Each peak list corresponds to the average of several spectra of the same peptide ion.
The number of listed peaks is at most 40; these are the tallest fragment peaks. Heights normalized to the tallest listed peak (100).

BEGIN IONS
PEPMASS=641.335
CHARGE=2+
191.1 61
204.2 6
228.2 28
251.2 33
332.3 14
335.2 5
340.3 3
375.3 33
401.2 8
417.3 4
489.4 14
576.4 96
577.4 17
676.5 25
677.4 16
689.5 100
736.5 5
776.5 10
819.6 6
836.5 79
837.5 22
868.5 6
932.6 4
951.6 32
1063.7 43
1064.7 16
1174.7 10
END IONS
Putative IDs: {"SMLNFLSNSLR": "99%"}
PTMs: none | Molecular formula: C55H92N16O17S | Monoisotopic mass: 1280.6547 Da
Peaks accounted for: 375.3 -> y3, 489.4 -> y4, 576.4 -> y5, 689.5 -> y6, 836.5 -> y7, 1063.7 -> y9, 332.3 -> b3, 819.6 -> y7-NH3, 932.6 -> y8-H2O, 776.5 -> b7-NH3, 191.1 -> a2, 577.4 -> y5 M+1, 837.5 -> y7 M+1, 1064.7 -> y9 M+1

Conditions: Organism: Zea mays. Fragmentation = HCD. Expect fragment mass errors of up to 0.5 m/z.